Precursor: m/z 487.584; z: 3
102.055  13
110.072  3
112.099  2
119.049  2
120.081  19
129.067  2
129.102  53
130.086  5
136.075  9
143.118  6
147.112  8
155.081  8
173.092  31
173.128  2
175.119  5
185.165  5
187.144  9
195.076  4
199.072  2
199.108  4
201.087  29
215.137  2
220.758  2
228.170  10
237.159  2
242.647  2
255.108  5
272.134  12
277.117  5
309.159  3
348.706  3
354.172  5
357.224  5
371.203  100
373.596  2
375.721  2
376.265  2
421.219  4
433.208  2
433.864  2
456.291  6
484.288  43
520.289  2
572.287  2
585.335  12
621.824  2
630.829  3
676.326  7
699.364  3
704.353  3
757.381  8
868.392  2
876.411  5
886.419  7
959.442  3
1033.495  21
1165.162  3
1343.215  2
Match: AEVKFEGDTLVN(-nh3)R - 75% / anything else - 25%
Neutral mass: 1459.730 Da
Ions assigned:
- y1, 175.12
- y2, 272.13
- y3, 371.20
- y4, 484.29
- y4^2, 242.65
- y5, 585.34
- y7, 757.38
- y8, 886.42
- y9, 1033.50
- y11^2, 630.83
- b2, 201.09
- b6, 704.35
- b8, 876.41
- y2-NH3, 255.11
- y3-NH3, 354.17
- y10-H2O^2, 572.29
- y11-H2O^2, 621.82
- b9-H2O, 959.44
- a2, 173.09
- internal TL-CO, 187.14
- internal TL, 215.14
- internal VK, 228.17
- internal FE, 277.12
- imm. E, 102.06
- imm. F, 120.08

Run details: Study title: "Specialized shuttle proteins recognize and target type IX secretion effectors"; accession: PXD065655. Sample: Flavobacterium johnsoniae. Recorded for this sample: strain: CJ1827 (streptomycin-resistant derivative of ATCC 17061); material: cell lysate; medium: Casitone Yeast Extract (CYE); extract: anti-GFP co-immunoprecipitation after DSSO cross-linking. Protein cleavage by trypsin. The peptides were measured on Q Exactive Plus. Fragment peaks have been charge-reduced to 1+ wherever their charge could be determined.